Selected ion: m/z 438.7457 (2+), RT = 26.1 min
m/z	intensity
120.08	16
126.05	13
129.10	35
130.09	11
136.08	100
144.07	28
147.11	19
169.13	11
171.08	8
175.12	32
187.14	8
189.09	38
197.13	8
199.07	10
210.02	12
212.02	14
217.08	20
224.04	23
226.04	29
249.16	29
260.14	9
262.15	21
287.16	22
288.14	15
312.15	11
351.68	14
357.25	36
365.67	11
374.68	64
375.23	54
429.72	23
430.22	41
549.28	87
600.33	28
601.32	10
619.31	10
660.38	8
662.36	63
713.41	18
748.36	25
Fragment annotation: 129.10 y1-H2O; 130.09 y1-NH3; 136.08 immonium Y; 147.11 y1; 249.16 a2; 357.25 y3; 600.33 y5; 713.41 y6
Candidate peptides: {"YLNEPLK": 0.98}
Modified residues: none | Elemental formula: C41H65N9O12 | Precursor mass error: +1.8 ppm | Intensity explained: 27% | Cleavages seen: 4 of 6 | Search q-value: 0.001 | Observed mass: 875.477 Da | Residues the ladder does not order: N3-E4, P5-L6

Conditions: Proteolysis was carried out with trypsin. Recorded on Q Exactive HF.